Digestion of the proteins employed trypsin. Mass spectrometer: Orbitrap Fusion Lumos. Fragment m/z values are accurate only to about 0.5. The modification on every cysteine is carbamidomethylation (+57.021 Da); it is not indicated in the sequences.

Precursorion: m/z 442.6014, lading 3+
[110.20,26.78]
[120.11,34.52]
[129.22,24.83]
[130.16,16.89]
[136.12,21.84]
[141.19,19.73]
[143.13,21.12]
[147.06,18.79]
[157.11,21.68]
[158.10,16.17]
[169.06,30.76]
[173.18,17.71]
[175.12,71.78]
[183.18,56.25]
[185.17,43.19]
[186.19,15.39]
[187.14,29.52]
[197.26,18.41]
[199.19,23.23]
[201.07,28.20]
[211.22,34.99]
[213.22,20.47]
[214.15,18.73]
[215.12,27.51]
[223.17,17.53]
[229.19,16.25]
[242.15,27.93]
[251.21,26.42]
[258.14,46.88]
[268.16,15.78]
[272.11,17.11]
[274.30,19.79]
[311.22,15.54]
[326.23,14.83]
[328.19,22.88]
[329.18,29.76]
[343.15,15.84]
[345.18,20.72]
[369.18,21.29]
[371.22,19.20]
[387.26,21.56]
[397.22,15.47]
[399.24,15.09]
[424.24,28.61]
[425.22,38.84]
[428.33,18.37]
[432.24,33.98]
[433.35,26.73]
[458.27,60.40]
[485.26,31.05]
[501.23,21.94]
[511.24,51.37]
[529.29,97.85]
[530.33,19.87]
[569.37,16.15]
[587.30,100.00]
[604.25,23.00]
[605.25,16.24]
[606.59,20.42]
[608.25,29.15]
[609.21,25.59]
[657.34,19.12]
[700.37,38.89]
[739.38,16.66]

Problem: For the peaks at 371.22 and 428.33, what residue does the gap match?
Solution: A difference of 57.11 is observed; it matches glycine (G), residue mass 57.02.

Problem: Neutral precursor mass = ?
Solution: With 1.00728 as the proton mass, (m/z − 1.00728) × 3 = 1324.782 Da.

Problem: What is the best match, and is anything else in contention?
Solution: RITGTPLEALVR, secure

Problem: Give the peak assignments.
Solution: y1 (175.12), y2 (274.30), y3 (387.26), y4 (458.27), y5 (587.30), y6 (700.37), y7++ (399.24), b3 (371.22), b4 (428.33), b5 (529.29), b7 (739.38), y1-H2O (157.11), b5-H2O (511.24), a2 (242.15), b5 13C (530.33)